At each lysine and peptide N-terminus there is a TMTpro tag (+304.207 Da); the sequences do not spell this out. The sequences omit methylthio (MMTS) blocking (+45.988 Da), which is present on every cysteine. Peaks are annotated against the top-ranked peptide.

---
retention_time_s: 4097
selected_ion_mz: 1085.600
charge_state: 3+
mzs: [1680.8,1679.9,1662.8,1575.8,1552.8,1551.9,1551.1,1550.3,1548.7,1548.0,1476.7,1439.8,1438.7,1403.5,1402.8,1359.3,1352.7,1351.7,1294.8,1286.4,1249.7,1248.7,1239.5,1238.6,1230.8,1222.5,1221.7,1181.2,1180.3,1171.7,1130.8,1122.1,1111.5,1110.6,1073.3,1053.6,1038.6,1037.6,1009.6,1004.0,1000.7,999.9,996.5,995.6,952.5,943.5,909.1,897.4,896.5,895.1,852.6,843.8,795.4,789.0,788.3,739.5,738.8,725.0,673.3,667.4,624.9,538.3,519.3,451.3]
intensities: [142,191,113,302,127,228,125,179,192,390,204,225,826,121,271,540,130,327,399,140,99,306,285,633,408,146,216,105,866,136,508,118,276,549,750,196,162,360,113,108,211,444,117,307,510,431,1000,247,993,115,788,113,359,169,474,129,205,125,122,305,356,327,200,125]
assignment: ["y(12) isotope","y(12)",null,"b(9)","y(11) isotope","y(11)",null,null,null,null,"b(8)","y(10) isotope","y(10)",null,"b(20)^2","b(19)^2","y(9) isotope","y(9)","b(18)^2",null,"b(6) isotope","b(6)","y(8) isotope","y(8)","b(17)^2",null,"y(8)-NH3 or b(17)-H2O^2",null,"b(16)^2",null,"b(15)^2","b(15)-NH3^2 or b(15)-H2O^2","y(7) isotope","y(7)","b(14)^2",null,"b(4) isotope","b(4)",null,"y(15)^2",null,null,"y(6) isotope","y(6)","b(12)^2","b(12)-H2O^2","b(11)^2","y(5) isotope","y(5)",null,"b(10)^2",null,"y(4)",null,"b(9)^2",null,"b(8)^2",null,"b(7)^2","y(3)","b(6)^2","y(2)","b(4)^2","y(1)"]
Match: GNKEPNPMVQLSIQDVTQESK, probability 99%
Modified residues: only the fixed ones
Elemental formula: C122[13C]21H239N31[15N]6O45S
Theoretical neutral mass: 3253.7798 Da
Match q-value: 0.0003
Species: Homo sapiens
Order not shown by the fragments: G1-E4, P5-N6

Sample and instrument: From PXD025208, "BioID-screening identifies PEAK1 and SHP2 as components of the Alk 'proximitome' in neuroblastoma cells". Derived from Homo sapiens. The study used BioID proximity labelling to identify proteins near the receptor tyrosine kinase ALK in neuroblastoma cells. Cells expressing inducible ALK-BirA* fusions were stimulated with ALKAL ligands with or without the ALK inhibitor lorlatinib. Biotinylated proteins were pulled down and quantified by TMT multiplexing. Conditions of this sample: strain: neuroblastoma cell line expressing inducible ALK-BirA*; material: cells; extract: streptavidin pull-down of biotinylated proteins. Digest: trypsin. Fragmentation was carried out by CID, with Orbitrap Fusion Lumos as the instrument. Fragment tolerance: 0.5 m/z.